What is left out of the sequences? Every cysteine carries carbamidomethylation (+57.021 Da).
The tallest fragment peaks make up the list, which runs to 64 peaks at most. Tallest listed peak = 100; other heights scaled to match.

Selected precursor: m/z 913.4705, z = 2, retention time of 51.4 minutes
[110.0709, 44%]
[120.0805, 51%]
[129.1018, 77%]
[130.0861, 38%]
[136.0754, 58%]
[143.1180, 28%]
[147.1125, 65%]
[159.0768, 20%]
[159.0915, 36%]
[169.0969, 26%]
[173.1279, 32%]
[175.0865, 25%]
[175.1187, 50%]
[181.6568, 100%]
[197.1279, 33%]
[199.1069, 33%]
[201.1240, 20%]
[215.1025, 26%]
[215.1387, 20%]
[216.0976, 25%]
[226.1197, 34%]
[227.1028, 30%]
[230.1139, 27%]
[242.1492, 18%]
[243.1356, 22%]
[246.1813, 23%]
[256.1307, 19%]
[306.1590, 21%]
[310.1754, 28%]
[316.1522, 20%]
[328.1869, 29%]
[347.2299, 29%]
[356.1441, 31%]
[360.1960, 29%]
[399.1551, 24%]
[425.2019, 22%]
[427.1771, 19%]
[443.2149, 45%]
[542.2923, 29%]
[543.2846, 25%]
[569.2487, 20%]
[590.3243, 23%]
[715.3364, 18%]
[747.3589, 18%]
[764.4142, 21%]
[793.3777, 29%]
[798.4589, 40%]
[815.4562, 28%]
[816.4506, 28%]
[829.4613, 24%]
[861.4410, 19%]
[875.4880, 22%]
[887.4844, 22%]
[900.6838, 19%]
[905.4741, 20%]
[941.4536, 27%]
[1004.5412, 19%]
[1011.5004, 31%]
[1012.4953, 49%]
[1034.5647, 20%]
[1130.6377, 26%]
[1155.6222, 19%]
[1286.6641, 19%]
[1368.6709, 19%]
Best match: [+27.9949]-VSLDVNHFAPEELTVK (highly likely); VS[+27.9949]LDVNHFAPEELTVK (less likely)
These differ only in where the modification sits.
Modifications: formylation on the N-terminus
Monoisotopic mass: 1824.9258 Da
Backbone bonds with an ion: 9 of 15
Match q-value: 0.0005
From protein: Heat shock protein beta-1 (Hspb1, P14602)
Observed mass: 1824.926 Da
Order not fixed by the main ion series: V1-S2, N6-H7, F8-A9, P10-L13
Marked peaks, assuming the first: 147.1125 y1; 246.1813 y2; 347.2299 y3; 815.4562 y7; 215.1025 b2; 328.1869 b3; 443.2149 b4; 542.2923 b5; 793.3777 b7; 1011.5004 b9; 129.1018 y1-H2O; 130.0861 y1-NH3; 310.1754 b3-H2O; 425.2019 b4-H2O; 316.1522 internal SLD; 356.1441 internal PEE; 110.0709 immonium H; 120.0805 immonium F

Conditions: The sample originates from Mus musculus. For digestion, trypsin was used. MS/MS on Orbitrap Eclipse, fragmentation by HCD.